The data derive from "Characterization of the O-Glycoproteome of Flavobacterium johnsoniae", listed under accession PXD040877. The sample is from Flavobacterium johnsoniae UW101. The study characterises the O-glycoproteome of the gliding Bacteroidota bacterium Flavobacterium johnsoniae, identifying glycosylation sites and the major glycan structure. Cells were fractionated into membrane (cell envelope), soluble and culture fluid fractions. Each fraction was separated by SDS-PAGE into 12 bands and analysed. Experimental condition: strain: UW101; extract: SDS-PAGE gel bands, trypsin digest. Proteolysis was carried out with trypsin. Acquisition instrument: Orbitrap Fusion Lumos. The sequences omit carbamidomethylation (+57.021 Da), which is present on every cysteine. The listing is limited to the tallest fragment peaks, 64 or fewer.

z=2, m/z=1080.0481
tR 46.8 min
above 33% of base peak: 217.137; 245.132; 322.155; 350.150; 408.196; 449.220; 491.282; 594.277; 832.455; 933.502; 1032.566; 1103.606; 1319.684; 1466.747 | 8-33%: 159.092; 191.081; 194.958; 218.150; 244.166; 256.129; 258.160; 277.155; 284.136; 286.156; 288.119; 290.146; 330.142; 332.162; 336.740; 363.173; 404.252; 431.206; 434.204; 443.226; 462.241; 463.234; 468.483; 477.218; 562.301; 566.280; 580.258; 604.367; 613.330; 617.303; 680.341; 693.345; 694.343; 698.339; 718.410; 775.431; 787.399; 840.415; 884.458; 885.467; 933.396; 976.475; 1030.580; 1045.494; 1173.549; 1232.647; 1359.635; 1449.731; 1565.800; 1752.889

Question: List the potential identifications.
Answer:
1. MIYWVFSEAVTGGNISSVAK	99%

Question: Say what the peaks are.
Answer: 159.092 immonium W | 217.137 a(2) | 218.150 y(2) | 245.132 b(2) | 258.160 int(WV-CO) | 277.155 int(IY) | 286.156 int(WV) | 288.119 int(SEA) | 322.155 int(YW-CO) | 330.142 int(TGGN) | 350.150 int(YW) | 404.252 y(4) | 408.196 b(3) | 449.220 int(YWV) | 463.234 int(IYW) | 491.282 y(5) | 562.301 int(IYWV) | 566.280 a(4) | 594.277 b(4) | 604.367 y(6) | 693.345 b(5) | 718.410 y(7) | 775.431 y(8) | 832.455 y(9) | 840.415 b(6) | 933.502 y(10) | 1032.566 y(11) | 1103.606 y(12) | 1232.647 y(13) | 1319.684 y(14) | 1449.731 y(15)-NH3 | 1466.747 y(15)

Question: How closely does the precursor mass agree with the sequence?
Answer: Error in ppm: +2.2 (calculated m/z 1080.0457).

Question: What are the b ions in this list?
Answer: b2, b3, b4, b5 and b6.